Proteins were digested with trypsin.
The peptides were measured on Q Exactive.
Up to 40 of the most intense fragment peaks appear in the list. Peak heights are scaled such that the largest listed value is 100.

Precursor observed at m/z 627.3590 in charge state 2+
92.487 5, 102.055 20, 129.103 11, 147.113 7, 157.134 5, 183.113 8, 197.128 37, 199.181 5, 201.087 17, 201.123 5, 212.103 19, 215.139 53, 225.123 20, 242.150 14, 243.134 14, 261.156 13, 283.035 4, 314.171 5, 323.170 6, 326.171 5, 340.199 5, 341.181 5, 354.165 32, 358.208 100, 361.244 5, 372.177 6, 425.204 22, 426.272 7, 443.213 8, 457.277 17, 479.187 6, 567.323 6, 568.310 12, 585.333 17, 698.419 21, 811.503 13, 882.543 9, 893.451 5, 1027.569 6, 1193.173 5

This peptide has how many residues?
It contains 11 residues.

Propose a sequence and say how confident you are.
{"ELEALIQVPNK": "99%"}

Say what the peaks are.
- a1+, 102.055
- y1-H2O+, 129.103
- y1+, 147.113
- internal VP, 197.128
- internal EA, 201.087
- internal PN, 212.103
- a2+, 215.139
- b2-H2O+, 225.123
- internal IQ, 242.150
- b2+, 243.134
- y2+, 261.156
- internal LEA, 314.171
- y3-H2O+, 340.199
- y3-NH3+, 341.181
- b3-H2O+, 354.165
- y3+, 358.208
- b3+, 372.177
- b4-H2O+, 425.204
- internal ALIQ, 426.272
- b4+, 443.213
- y4+, 457.277
- y5-NH3+, 568.310
- y5+, 585.333
- y6+, 698.419
- y7+, 811.503
- y8+, 882.543

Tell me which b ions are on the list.
b2, b3 and b4.

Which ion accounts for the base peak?
The peak at m/z 358.208 belongs to y3+, i.e. the last 3 residues (PNK), charge 1+.

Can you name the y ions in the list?
y1, y2, y3, y4, y5, y6, y7 and y8.

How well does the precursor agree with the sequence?
Expected m/z 627.3586; deviation +0.6 ppm.